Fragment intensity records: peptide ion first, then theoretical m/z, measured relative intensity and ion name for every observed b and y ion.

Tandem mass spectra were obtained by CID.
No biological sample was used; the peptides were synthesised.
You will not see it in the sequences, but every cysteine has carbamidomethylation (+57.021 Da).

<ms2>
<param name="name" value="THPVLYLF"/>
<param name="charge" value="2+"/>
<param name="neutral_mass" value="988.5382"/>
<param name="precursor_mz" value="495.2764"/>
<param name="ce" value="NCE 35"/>
<mz_values>166.086 239.114 279.170 336.167 356.195 412.737 435.235 442.234 548.319 555.318 711.382 751.439 824.466 888.498</mz_values>
<intensity_values>0.32 0.01 0.17 0.01 0.02 0.46 0.02 0.09 0.14 0.02 0.33 0.02 1.00 0.01</intensity_values>
<ion>"y1" "b2" "y2" "b3" "b6^2" "b7^2" "b4" "y3" "b5" "y4" "b6" "y6" "b7" "y7"</ion>
</ms2>

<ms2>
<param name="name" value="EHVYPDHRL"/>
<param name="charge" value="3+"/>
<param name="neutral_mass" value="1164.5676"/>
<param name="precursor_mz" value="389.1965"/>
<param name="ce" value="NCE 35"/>
<mz_values>132.102 183.592 213.135 265.124 267.109 270.648 288.203 319.174 366.177 371.164 400.706 425.262 439.693 450.240 517.744 518.770 529.241 540.289 637.342 741.320 800.405</mz_values>
<intensity_values>0.01 0.01 0.55 0.01 0.08 0.01 0.08 0.56 0.04 0.08 1.00 0.26 0.01 0.70 0.26 0.03 0.05 0.08 0.19 0.02 0.01</intensity_values>
<ion>"y1" "b3^2" "y3^2" "b4^2" "b2" "y4^2" "y2" "y5^2" "b3" "b6^2" "y6^2" "y3" "b7^2" "y7^2" "b8^2" "y8^2" "b4" "y4" "y5" "b6" "y6"</ion>
</ms2>

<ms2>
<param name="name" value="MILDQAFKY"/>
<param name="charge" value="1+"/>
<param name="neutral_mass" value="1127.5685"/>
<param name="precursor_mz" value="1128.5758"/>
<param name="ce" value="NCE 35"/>
<mz_values>358.216 457.245 473.243 528.282 601.301 656.340 672.339 771.367 819.407 884.451 947.502 997.535</mz_values>
<intensity_values>0.06 0.16 0.14 0.20 0.15 0.45 0.80 0.36 1.00 0.46 0.45 0.05</intensity_values>
<ion>"b3" "y3" "b4" "y4" "b5" "y5" "b6" "y6" "b7" "y7" "b8" "y8"</ion>
</ms2>

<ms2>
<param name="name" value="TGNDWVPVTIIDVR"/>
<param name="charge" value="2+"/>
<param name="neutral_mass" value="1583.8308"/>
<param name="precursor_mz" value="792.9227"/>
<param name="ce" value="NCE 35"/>
<mz_values>273.119 274.187 388.146 389.214 408.253 502.298 506.314 574.226 599.353 615.382 673.294 713.888 716.430 770.347 815.499 869.415 912.551 970.463 1011.620 1083.547 1196.631 1197.699 1311.658 1312.726 1410.726 1426.769 1483.790</mz_values>
<intensity_values>0.01 0.03 0.04 0.02 0.01 0.04 0.01 0.05 0.01 0.02 0.29 0.01 0.04 0.01 0.01 0.02 1.00 0.01 0.19 0.02 0.01 0.05 0.02 0.02 0.01 0.01 0.01</intensity_values>
<ion>"b3" "y2" "b4" "y3" "y7^2" "y4" "y9^2" "b5" "y10^2" "y5" "b6" "y12^2" "y6" "b7" "y7" "b8" "y8" "b9" "y9" "b10" "b11" "y10" "b12" "y11" "b13" "y12" "y13"</ion>
</ms2>

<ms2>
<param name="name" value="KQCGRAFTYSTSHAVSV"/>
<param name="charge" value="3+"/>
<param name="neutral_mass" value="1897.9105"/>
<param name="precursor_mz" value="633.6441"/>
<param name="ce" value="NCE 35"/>
<mz_values>205.118 209.099 257.161 300.161 304.187 315.661 351.179 375.224 394.201 417.191 474.213 475.237 475.733 512.283 556.769 599.315 635.309 650.809 694.325 700.362 701.351 713.360 741.870 762.854 787.394 798.373 821.886 847.907 848.420 885.915 891.423 949.467 950.458 1051.505 1112.531 1198.574 1199.563 1269.611 1300.610 1387.642 1425.712 1482.734</mz_values>
<intensity_values>0.09 0.01 0.01 0.01 0.03 0.01 0.01 0.02 0.01 0.01 0.01 0.03 0.03 0.05 0.80 0.05 0.01 0.04 0.20 0.02 0.02 0.01 0.02 0.47 0.06 0.91 0.21 1.00 1.00 0.65 0.24 0.01 0.03 0.02 0.01 0.01 0.01 0.01 0.01 0.01 0.01 0.01</intensity_values>
<ion>"y2" "b3^2" "b2" "y6^2" "y3" "b5^2" "b6^2" "y4" "y8^2" "b3" "b4" "b8^2" "y9^2" "y5" "b9^2" "y6" "y12^2" "b11^2" "b12^2" "y7" "b6" "y13^2" "y14^2" "b13^2" "y8" "b14^2" "y15^2" "b15^2" "b7" "y16^2" "b16^2" "b8" "y9" "y10" "b9" "y11" "b10" "y12" "b11" "b12" "y13" "y14"</ion>
</ms2>

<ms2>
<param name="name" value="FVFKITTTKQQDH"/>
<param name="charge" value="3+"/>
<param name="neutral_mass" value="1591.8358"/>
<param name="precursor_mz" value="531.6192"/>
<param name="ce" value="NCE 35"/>
<mz_values>156.077 200.085 247.144 264.114 271.104 318.199 328.162 378.685 394.213 399.162 419.247 429.209 479.733 522.307 536.275 600.323 635.392 655.316 661.877 673.857 719.390 723.391 736.439 756.363 837.487 857.411 938.535 958.459 1066.630 1071.543 1194.688</mz_values>
<intensity_values>0.05 0.01 0.10 0.01 0.02 0.02 0.03 0.04 0.02 0.05 0.03 0.04 0.09 0.21 0.03 0.15 0.03 0.07 0.02 1.00 0.34 0.09 0.02 0.03 0.03 0.03 0.01 0.02 0.01 0.02 0.01</intensity_values>
<ion>"y1" "y3^2" "b2" "y4^2" "y2" "b5^2" "y5^2" "y6^2" "b3" "y3" "b7^2" "y7^2" "y8^2" "b4" "y9^2" "y10^2" "b5" "y5" "b11^2" "y11^2" "b12^2" "y12^2" "b6" "y6" "b7" "y7" "b8" "y8" "b9" "y9" "b10"</ion>
</ms2>